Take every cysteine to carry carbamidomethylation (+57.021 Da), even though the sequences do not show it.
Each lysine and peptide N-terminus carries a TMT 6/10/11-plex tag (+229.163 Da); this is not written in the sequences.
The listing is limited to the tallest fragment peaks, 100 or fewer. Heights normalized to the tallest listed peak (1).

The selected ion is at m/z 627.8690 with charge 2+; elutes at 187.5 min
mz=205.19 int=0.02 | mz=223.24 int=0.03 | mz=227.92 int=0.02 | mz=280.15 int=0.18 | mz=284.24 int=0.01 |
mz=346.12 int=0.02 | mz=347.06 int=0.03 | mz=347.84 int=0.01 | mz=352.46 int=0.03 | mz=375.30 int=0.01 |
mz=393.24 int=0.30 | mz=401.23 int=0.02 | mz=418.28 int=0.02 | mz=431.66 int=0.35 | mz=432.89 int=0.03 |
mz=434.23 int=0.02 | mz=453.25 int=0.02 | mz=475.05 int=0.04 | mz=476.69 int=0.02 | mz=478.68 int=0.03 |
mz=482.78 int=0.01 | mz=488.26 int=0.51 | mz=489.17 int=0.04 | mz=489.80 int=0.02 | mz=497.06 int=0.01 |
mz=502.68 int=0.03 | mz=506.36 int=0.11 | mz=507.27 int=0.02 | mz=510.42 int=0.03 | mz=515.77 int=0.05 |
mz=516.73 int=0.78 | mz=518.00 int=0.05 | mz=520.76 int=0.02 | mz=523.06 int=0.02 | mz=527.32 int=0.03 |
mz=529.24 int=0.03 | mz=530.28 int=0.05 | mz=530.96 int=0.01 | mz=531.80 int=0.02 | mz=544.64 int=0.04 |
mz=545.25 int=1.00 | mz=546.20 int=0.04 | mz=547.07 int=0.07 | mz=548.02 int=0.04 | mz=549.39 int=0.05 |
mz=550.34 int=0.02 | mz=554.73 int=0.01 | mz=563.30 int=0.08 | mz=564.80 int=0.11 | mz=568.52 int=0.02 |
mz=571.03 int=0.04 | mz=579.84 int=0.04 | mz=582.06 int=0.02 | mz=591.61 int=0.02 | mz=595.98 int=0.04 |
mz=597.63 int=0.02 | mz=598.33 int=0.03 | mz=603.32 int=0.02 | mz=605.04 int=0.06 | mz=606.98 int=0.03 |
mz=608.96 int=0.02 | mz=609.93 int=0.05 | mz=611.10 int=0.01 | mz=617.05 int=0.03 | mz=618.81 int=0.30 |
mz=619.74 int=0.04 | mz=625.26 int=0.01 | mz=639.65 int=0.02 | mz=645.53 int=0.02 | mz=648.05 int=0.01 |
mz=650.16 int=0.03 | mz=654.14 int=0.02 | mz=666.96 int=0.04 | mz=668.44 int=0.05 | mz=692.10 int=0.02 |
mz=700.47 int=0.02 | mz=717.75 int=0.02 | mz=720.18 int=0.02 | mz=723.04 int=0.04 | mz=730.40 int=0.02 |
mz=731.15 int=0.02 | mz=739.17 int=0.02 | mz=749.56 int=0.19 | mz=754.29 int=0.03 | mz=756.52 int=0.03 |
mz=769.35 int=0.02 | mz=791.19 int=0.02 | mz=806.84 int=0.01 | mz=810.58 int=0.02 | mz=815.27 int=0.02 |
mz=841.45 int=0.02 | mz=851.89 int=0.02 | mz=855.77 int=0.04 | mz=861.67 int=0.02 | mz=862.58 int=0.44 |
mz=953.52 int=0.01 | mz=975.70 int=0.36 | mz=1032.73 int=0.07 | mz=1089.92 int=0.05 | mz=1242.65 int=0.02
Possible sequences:
1) SFVSVILGGF [0.99]
Mods: only the fixed ones; Theoretical neutral mass: 1253.7223 Da; Intensity explained: 44%; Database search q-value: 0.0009; Species: Paratrimastix pyriformis; Observed mass: 1253.723 Da; Specificity: one end was not made by the enzyme
Peak identities:
223.24: y(2)
280.15: y(3)
393.24: y(4)
506.36: y(5)
563.30: b(3)
749.56: b(5)
862.58: b(6)
975.70: b(7)
1032.73: b(8)
545.25: b(3)-H2O
618.81: precursor-H2O²⁺
507.27: y(5) isotope
546.20: b(3)-H2O isotope

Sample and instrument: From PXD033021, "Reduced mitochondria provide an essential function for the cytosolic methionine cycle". Material from Paratrimastix pyriformis was analysed. Differential centrifugation fractions (9 pellets plus cytosol); SP3 trypsin digestion; TMT10plex labelling; pooled and high-pH reversed-phase fractionated into 8 fractions; nanoLC on 50 cm EASY-Spray column, Orbitrap Fusion SPS-MS3. Sample conditions: material: cells; tmt channels: differential centrifugation subcellular fractions (LOPIT). Protease for the digest: trypsin. Fragmentation by CID; spectra measured on Orbitrap Fusion. The fragment scans are low resolution (about ±0.5 m/z).